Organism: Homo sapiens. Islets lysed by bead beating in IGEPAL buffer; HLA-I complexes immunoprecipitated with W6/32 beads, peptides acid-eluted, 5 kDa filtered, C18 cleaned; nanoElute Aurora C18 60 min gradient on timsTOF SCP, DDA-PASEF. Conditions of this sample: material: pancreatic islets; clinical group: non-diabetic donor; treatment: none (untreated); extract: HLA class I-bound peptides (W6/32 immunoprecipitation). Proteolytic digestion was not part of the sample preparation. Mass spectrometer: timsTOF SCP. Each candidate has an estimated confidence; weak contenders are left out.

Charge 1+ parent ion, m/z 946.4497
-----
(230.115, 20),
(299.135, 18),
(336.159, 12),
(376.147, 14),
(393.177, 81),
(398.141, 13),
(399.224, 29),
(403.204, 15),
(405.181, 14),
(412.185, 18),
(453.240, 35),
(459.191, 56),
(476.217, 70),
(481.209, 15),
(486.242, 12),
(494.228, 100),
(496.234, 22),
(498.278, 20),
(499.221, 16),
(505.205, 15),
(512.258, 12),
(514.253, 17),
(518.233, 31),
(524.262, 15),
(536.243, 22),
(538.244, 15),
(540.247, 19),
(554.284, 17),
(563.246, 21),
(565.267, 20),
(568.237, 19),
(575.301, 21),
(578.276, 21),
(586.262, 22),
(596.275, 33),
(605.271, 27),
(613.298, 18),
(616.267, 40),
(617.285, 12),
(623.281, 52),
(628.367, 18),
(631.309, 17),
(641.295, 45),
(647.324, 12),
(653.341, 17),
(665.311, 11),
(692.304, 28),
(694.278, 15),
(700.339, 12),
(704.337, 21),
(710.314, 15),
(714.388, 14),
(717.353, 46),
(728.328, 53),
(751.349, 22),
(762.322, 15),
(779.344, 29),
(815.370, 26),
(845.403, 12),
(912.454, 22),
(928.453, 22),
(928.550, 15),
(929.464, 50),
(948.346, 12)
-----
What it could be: {"TQYTFSSI": "high"}
Calculated mass: 945.4444 Da | Matched intensity: 43% | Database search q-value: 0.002 | Protein match: FACT complex subunit SSRP1 (SSRP1, Q08945) | Precursor neutral mass: 945.442 Da
Annotated peaks: 230.115 b2; 336.159 internal TFS; 393.177 b3; 412.185 internal YTF; 453.240 y4; 476.217 b4-H2O; 494.228 b4; 499.221 internal YTFS; 540.247 internal QYTF; 554.284 y5; 613.298 a5; 623.281 b5-H2O; 641.295 b5; 700.339 a6; 710.314 b6-H2O; 717.353 y6; 728.328 b6; 815.370 b7; 845.403 y7; 928.453 precursor-H2O